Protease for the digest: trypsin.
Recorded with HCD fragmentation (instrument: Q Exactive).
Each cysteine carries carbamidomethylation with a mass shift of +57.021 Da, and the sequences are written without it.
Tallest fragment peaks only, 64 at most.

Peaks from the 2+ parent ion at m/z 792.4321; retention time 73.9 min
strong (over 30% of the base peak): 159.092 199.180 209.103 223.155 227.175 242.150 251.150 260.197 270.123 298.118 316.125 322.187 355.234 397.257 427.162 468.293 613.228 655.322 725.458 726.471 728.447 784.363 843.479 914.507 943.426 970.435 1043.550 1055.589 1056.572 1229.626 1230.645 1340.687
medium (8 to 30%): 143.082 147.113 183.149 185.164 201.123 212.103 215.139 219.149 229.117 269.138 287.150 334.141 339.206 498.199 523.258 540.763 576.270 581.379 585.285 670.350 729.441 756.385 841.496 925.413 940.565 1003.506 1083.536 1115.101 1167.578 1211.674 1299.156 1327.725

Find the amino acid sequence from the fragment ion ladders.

Precursor record: m/z 792.4321 | charge 2+ | neutral mass 1582.850 Da.

From the C-terminus, the y series, with water plus one proton (19.018) as its origin:
y1 147.113: +128.095 = K
y2 260.197: +113.084 = L/I
y3 397.257: +137.060 = H
y4 468.293: +71.036 = A
y5 581.379: +113.086 = L/I
y6 728.447: +147.068 = F
y7 843.479: +115.032 = D
y8 914.507: +71.028 = A
y9 1043.550: +129.043 = E
y10 1229.626: +186.076 = W
Beyond the last y ion, up to the whole peptide (MH+): 354.23 = residues not identified by this step

b series from the N-terminal end, starting value H+ (1.007):
b2 227.175: +226.168 = a gap consistent with L/I + L/I
b3 355.234: +128.059 = Q
b5 670.350: +315.116 = possibly E + W

Together the steps give (226.168 Da)QWEADFLAHLK, with each open stretch written as its mass. I and L are not distinguished.

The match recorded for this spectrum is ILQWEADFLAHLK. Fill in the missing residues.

- IL: calculated 226.168, observed 226.168
Total: 1582.851 Da calculated, 1582.850 Da from the precursor.

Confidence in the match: firm, 99%
Fragment annotation: y3 at 397.257; a2 at 199.180; y4 at 468.293; Imm-W at 159.092; y9 at 1043.550; b2 at 227.175; y10 at 1229.626; y8 at 914.507; internal LAH at 322.187; b3 at 355.234; y7 at 843.479; y6 at 728.447; y2 at 260.197; y5 at 581.379; b5 at 670.350; internal ADF at 334.141; y1 at 147.113